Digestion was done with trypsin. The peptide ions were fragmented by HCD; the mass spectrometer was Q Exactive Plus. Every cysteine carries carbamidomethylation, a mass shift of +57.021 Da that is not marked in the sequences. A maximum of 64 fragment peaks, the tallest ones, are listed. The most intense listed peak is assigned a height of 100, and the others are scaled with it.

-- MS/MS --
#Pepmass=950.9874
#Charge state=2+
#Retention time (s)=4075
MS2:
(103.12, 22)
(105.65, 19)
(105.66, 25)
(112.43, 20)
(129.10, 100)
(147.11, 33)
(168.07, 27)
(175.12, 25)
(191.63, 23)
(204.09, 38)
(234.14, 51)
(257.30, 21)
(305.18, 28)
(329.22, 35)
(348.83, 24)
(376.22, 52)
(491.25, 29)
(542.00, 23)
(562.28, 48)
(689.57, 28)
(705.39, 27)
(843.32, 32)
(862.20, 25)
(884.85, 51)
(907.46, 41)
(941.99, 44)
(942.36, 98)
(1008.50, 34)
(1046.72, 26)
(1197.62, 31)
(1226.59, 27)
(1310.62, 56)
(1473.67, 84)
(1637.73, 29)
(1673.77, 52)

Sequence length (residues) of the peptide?
Number of residues: 18.

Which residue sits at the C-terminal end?
Lysine, K.

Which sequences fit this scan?
KVTVYNSTTTMIADAASK (confident)

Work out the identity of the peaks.
129.10: y1-H2O, 147.11: y1, 234.14: y2, 305.18: y3, 329.22: b3, 376.22: y4, 491.25: y5, 562.28: y6, 705.39: b6, 907.46: y9, 941.99: precursor-H2O(2+), 1008.50: y10, 1226.59: b11, 1310.62: y13, 1473.67: y14, 1673.77: y16

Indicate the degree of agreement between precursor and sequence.
The expected m/z is 950.9879, making the error -0.5 ppm.

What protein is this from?
RuBisCO large subunit-binding protein subunit alpha, chloroplastic (AXG93_509s1240, A0A176WBB0), residues 385 to 402.

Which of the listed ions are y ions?
y1, y2, y3, y4, y5, y6, y9, y10, y13, y14 and y16.

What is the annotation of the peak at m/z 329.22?
The peak at m/z 329.22 is the ion b3, which here means the first 3 residues (KVT), charge 1+.